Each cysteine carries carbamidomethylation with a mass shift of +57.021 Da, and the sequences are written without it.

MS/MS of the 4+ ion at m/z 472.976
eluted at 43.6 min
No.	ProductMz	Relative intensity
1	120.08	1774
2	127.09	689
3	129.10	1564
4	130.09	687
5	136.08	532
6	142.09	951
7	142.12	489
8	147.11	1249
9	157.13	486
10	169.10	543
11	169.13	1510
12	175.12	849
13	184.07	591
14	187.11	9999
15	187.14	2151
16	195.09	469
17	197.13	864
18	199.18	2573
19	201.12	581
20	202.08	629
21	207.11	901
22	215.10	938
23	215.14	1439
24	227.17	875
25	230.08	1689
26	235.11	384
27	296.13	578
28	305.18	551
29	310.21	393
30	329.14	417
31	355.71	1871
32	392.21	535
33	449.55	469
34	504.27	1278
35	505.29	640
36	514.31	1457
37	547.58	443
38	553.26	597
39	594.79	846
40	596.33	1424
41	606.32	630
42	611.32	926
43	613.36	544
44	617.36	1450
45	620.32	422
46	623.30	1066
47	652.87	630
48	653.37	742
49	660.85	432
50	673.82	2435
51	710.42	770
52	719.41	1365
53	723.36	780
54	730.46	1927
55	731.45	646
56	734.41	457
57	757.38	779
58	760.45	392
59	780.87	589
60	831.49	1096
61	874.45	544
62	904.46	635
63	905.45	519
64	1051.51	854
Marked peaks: 187.11: a2, 673.82: y12++, 120.08: immonium F, 129.10: y1-H2O, 147.11: y1, 623.30: y11++, 215.10: b2, 1051.51: y9, 594.79: y10++, 723.36: y13++, 757.38: y7, 130.09: y1-NH3, 505.29: y5, 904.46: y8, 780.87: y14++, 296.13: int TGH, 305.18: y3, 392.21: y4, 449.55: y12+++, 620.32: y6, 329.14: b3
Proposed sequence: DVNDVTGHFFHDLSGTK (0.99)
PTMs: none
Calculated monoisotopic mass: 1887.8751 Da
Share of listed intensity explained: 41%
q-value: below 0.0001
Organism: Caenorhabditis elegans

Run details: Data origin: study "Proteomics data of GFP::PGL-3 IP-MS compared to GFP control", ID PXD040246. This one is from Caenorhabditis elegans. Experimental condition: material: embryos; treatment: heat stress (26 °C); extract: GFP-Trap immunoprecipitation. Protease: trypsin. Note that the data were acquired on Orbitrap Exploris 480 with HCD fragmentation.